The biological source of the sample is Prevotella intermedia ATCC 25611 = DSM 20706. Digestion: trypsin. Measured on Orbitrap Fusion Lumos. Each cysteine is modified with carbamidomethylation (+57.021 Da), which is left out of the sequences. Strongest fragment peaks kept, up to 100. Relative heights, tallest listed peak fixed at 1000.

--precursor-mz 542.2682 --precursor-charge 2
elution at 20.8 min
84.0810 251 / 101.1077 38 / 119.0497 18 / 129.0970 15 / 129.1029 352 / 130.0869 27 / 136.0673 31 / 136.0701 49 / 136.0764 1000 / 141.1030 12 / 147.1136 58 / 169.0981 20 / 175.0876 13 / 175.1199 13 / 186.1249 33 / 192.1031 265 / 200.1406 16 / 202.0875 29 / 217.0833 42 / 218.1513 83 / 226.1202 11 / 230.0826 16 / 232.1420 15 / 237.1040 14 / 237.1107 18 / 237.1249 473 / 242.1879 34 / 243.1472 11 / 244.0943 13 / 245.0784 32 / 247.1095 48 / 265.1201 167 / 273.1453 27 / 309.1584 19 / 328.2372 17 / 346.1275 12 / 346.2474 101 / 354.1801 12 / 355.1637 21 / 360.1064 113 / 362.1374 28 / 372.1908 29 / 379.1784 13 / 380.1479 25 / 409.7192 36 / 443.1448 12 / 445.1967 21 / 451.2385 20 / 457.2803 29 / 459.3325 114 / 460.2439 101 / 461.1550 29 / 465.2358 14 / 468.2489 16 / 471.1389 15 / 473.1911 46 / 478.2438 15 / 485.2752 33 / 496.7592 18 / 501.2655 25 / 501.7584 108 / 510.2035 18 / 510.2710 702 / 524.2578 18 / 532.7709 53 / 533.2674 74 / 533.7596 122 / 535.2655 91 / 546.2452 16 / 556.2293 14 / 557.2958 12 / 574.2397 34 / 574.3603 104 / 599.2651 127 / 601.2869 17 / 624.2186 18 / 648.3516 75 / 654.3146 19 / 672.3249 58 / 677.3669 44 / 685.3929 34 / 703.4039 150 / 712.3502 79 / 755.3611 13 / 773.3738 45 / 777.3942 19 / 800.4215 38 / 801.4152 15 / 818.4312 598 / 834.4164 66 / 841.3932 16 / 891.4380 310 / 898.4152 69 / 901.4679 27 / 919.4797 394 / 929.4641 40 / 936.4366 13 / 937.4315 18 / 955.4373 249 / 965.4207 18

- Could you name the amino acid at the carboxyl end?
  That is arginine (R).

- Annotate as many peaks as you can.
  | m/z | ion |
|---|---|
| 175.1199 | y1 +R |
| 232.1420 | y2 +G |
| 379.1784 | y3 +M(ox) |
| 599.2651 | y5 +GY |
| 712.3502 | y6 +L |
| 841.3932 | y7 +E |
| 898.4152 | y8 +G |
| 955.4373 | y9 +G |
| 186.1249 | b2 +KG |
| 243.1472 | b3 +G |
| 372.1908 | b4 +E |
| 485.2752 | b5 +L |
| 478.2438 | y4-CH4SO |
| 535.2655 | y5-CH4SO |
| 648.3516 | y6-CH4SO |
| 777.3942 | y7-CH4SO |
| 834.4164 | y8-CH4SO |
| 891.4380 | y9-CH4SO |
| 937.4315 | y9-H2O |
| 169.0981 | b2-NH3 |
| 226.1202 | b3-NH3 |
| 354.1801 | b4-H2O |
| 355.1637 | b4-NH3 |
| 468.2489 | b5-NH3 |
| 101.1077 | a1 |
| 457.2803 | a5 |
| 510.2710 | prec-CH4SO 2+ |
| 533.2674 | prec-H2O 2+ |
| 533.7596 | prec-NH3 2+ |
| 244.0943 | GGE internal |
| 84.0810 | K-NH3 immonium |
| 136.0764 | Y immonium |

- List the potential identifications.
  KGGELGYM(ox)GR
Reliability: high
Likely co-fragmented peptide: YTDEDLKAK [z=2] - y1 147.1136, y2 218.1513, b2 265.1201, y3 346.2474, b3 380.1479, y4 459.3325, y5 574.3603, b5 624.2186, y6 703.4039, y7 818.4312, y8 919.4797, b8 936.4366